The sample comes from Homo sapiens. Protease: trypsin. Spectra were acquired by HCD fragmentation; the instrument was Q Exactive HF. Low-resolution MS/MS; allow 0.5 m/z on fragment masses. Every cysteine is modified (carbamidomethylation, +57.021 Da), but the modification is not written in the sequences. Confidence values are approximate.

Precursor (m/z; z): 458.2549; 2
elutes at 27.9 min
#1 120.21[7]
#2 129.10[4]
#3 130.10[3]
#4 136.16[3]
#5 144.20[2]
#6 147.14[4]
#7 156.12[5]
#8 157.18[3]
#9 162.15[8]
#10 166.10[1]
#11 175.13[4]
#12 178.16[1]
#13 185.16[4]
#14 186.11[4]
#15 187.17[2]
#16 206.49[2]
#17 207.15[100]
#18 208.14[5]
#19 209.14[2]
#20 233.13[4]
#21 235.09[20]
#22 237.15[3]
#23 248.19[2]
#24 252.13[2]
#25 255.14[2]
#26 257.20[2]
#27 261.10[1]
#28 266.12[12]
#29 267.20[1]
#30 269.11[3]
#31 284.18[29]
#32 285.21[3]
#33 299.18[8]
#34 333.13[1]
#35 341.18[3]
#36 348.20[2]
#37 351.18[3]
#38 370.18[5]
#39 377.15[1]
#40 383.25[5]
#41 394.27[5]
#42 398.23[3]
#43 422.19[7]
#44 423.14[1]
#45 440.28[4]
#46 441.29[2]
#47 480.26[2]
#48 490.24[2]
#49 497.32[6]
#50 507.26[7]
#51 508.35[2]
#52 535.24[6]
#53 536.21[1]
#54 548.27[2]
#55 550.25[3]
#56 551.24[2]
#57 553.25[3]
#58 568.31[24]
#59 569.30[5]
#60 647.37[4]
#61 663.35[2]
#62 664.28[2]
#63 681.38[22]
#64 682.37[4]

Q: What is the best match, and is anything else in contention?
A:
1) SFLANVHK [highly likely]

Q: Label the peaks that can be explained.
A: 207.15 -> a2, 284.18 -> y2, 568.31 -> y5, 681.38 -> y6, 235.09 -> b2, 266.12 -> y2-H2O, 120.21 -> Imm-F, 497.32 -> y4, 383.25 -> y3, 569.30 -> y5+i, 682.37 -> y6+i, 147.14 -> y1, 129.10 -> y1-H2O, 348.20 -> b3

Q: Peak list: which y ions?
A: y1, y2, y3, y4, y5 and y6.

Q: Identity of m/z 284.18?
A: Assignment for m/z 284.18: y2, i.e. the last 2 residues (HK), charge 1+.

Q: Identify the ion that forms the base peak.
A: The ion a2 accounts for m/z 207.15: the first 2 residues (SF), charge 1+, minus CO.

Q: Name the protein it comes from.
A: N-acetylgalactosamine kinase (GALK2, Q01415), residues 419 to 426.